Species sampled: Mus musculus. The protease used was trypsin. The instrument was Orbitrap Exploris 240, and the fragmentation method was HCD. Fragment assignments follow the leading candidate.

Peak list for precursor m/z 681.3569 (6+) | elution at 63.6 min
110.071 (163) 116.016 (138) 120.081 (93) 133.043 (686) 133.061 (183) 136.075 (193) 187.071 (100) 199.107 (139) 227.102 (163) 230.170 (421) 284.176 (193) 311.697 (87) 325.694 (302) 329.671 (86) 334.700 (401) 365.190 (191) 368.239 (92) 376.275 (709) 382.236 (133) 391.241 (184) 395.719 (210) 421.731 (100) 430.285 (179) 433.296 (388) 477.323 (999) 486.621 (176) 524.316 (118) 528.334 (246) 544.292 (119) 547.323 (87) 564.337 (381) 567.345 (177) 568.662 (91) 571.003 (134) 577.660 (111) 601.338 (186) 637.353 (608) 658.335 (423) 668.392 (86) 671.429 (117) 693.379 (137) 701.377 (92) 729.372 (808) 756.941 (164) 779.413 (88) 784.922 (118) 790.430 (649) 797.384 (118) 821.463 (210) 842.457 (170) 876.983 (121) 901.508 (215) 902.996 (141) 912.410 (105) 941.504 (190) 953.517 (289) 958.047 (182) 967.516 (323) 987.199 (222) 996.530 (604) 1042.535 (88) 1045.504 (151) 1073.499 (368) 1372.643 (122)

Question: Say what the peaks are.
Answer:
ion	m/z
y2	477.323
y1	376.275
imm. C(cam)	133.043
y3	637.353
b22³⁺	996.530
tag ion	230.170
b4²⁺	334.700
b4-H2O²⁺	325.694
b21³⁺	953.517
b12²⁺	901.508
b3²⁺	284.176
imm. Y	136.075
b12³⁺	601.338
b5²⁺	391.241
b13²⁺	958.047
b2	430.285
b3	567.345
b9³⁺	486.621
imm. H	110.071
b5-H2O²⁺	382.236
b10³⁺	524.316
y4	797.384
b11³⁺	577.660
y5	912.410
GE internal	187.071
imm. F	120.081
b4	668.392

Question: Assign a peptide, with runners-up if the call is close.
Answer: [+229.1629]-SLHTLFGDK[+229.1629]LC[+57.0215]AIPNLRENYGELADC[+57.0215]C[+57.0215]TK[+229.1629]
Probability correct: 0.99
Probable second peptide in the scan: [+229.1629]-NAENAIEALK[+229.1629]EYEPEMGK[+229.1629], charge 4, m/z 681.62; its peaks: y2 433.296, b3 544.292, y3 564.337, b4 658.335, y4 693.379, b5 729.372, y5 790.430, b6 842.457, b8 1042.535